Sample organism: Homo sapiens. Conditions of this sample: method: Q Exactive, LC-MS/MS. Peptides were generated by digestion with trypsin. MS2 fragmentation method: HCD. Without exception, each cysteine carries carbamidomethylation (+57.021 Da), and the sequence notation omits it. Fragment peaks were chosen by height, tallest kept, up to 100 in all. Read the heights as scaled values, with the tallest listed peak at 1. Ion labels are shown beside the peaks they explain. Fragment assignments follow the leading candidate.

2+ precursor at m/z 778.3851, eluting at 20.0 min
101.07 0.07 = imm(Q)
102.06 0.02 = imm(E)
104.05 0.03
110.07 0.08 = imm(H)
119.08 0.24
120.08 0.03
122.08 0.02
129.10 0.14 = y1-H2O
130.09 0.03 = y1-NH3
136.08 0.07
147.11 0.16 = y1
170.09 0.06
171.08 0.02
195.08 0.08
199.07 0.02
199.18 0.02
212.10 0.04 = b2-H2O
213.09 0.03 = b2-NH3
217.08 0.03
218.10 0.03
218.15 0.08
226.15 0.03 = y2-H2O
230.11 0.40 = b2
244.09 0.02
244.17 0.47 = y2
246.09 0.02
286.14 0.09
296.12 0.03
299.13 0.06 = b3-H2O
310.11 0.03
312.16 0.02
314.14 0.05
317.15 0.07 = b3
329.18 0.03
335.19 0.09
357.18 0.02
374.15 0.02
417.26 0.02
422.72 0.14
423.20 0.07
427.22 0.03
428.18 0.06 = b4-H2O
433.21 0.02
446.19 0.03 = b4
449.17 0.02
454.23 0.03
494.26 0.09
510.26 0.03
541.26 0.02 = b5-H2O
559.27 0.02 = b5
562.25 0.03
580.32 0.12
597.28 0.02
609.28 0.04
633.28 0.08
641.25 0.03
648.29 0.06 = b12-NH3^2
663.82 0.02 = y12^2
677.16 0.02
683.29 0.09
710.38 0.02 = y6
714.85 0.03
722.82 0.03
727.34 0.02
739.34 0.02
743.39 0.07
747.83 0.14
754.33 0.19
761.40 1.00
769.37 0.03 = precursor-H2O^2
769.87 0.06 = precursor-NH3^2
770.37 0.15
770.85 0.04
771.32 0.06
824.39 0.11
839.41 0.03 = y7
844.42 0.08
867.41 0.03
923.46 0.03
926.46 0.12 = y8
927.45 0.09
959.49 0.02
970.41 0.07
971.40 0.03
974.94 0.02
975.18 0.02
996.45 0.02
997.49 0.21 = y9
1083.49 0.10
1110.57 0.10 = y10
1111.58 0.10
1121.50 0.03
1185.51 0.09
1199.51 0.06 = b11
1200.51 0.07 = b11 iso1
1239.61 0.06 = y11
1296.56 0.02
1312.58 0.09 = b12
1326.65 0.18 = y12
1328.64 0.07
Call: TQSELASESEHIPK
Confidence: 0.99
Also possible: -
Monoisotopic mass: 1554.7526 Da
Precursor error: +2.0 ppm
Explained intensity: 38%
Cleavages seen: 10 of 13
Species: Homo sapiens